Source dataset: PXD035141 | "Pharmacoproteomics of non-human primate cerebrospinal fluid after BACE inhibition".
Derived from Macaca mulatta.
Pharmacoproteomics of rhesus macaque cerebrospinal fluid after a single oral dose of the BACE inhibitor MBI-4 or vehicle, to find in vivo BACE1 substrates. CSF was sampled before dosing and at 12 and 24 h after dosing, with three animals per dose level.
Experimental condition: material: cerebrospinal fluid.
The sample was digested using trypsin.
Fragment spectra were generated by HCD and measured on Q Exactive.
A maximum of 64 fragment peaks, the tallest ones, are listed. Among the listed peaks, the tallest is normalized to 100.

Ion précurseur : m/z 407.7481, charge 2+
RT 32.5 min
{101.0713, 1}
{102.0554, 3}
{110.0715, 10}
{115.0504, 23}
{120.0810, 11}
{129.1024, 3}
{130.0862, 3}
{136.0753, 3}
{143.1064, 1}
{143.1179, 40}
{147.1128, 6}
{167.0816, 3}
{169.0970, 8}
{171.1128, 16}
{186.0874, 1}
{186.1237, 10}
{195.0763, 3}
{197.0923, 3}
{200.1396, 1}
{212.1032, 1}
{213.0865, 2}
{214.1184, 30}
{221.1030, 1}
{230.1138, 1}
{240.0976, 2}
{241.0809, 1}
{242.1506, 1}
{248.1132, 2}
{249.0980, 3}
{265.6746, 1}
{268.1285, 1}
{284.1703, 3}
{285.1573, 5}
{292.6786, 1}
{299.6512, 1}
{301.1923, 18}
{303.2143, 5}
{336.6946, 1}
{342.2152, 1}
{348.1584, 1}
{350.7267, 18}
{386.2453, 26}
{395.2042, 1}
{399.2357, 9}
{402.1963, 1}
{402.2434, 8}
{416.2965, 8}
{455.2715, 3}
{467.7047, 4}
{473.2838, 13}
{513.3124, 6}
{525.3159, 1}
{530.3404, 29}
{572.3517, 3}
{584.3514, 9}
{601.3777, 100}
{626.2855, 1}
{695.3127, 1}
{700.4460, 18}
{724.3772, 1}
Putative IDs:
#1 (carb)-AVANLRK	medium
Precursor neutral mass: 813.482 Da
What each peak is:
115.05 → b1
129.10 → y1-H2O
130.09 → y1-NH3
143.12 → internal VA-CO
147.11 → y1
171.11 → internal VA
186.09 → internal AN
186.12 → a2
214.12 → b2
265.67 → y4^2+
285.16 → b3
292.68 → y5-NH3^2+
301.19 → y5^2+
303.21 → y2
342.22 → y6-NH3^2+
350.73 → y6^2+
399.24 → parent-NH3^2+
416.30 → y3
455.27 → internal ANLR
513.31 → y4-NH3
530.34 → y4
584.35 → y5-NH3
601.38 → y5
700.45 → y6